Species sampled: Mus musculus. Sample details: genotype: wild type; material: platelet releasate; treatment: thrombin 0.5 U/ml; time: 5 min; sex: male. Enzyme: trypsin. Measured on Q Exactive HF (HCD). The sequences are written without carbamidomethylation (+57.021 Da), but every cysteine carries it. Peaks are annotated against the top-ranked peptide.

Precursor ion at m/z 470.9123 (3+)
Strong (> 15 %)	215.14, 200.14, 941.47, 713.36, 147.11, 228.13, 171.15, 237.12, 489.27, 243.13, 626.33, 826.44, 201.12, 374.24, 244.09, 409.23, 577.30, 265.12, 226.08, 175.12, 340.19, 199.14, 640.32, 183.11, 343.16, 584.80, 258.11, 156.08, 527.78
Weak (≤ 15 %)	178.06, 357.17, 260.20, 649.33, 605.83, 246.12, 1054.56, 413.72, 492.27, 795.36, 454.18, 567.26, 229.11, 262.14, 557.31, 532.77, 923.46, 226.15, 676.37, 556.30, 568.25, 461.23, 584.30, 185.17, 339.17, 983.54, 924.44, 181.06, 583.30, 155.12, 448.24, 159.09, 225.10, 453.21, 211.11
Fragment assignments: y1 +K (147.11); y2 +L (260.20); y3 +N (374.24); y4 +N[+0.9840] (489.27); y5 +H (626.33); y6 +S (713.36); y7 +L (826.44); y7²⁺ (413.72); y8 +D (941.47); y9 +L (1054.56); y9²⁺ (527.78); y10²⁺ +N (584.80); y11²⁺ +E (649.33); b2 +LE (243.13); b3 +N (357.17); y8-H2O (923.46); y8-NH3 (924.44); y11-H2O²⁺ (640.32); b3-H2O (339.17); b10-H2O²⁺ (567.26); a2 (215.14); int(LS-H2O) (183.11); int(NL-CO) (200.14); int(LS) (201.12); int(SH) (225.10); int(EN-H2O) (226.08); int(NL) (228.13); int(EN) (244.09); int(NLD) (343.16); int(DLSH) (453.21)
Best candidate: LENLDLSHN[+0.9840]NLK - very likely, 90% or LENLDLSHNN[+0.9840]LK - long shot, 5%
The site of the modification is ambiguous.
Modifications: deamidation on N9
Elemental formula: C60H99N17O22
Intensity explained: 63%
Cleavages seen: 11 of 11
Protein's organism: Mus musculus
Residues the ladder does not order: none